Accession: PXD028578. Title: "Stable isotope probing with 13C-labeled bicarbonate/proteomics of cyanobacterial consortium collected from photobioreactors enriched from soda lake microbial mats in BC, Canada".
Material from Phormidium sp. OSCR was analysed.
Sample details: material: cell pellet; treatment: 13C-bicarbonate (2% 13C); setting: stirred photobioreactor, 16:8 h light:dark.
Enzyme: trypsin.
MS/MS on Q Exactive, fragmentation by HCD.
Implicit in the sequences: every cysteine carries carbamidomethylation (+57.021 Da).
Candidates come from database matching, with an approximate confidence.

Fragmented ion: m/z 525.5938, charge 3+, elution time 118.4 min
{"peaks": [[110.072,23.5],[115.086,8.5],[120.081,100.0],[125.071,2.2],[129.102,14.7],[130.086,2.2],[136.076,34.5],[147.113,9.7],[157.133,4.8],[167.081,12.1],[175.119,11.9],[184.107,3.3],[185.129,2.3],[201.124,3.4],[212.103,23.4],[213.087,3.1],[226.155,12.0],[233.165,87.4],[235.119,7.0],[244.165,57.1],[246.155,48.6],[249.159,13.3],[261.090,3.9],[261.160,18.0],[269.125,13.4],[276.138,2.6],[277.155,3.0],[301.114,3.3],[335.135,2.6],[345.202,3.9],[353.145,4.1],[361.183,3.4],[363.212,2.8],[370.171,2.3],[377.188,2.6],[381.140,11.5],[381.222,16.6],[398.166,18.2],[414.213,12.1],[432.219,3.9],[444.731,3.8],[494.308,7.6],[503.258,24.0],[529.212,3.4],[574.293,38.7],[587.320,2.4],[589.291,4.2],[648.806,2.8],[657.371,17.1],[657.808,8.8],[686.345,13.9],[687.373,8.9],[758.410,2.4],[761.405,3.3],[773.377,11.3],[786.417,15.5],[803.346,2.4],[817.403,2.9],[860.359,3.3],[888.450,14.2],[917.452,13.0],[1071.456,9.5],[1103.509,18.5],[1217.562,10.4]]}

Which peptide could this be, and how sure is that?
  IFPNGEMEYLHPK [99%]

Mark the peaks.
147.11 = y1; 244.17 = y2; 381.22 = y3; 494.31 = y4; 657.37 = y5; 786.42 = y6; 917.45 = y7; 1103.51 = y9; 1217.56 = y10; 657.81 = y11 2+; 261.16 = b2; 129.10 = y1-H2O; 130.09 = y1-NH3; 226.16 = y2-H2O; 363.21 = y3-H2O; 648.81 = y11-H2O 2+; 233.17 = a2; 184.11 = int PN-CO; 212.10 = int PN; 235.12 = int HP; 249.16 = int YL-CO; 261.09 = int EM; 269.13 = int PNG; 277.16 = int YL; 301.11 = int NGE; 398.17 = int PNGE; 414.21 = int YLH; 110.07 = immonium H; 120.08 = immonium F; 136.08 = immonium Y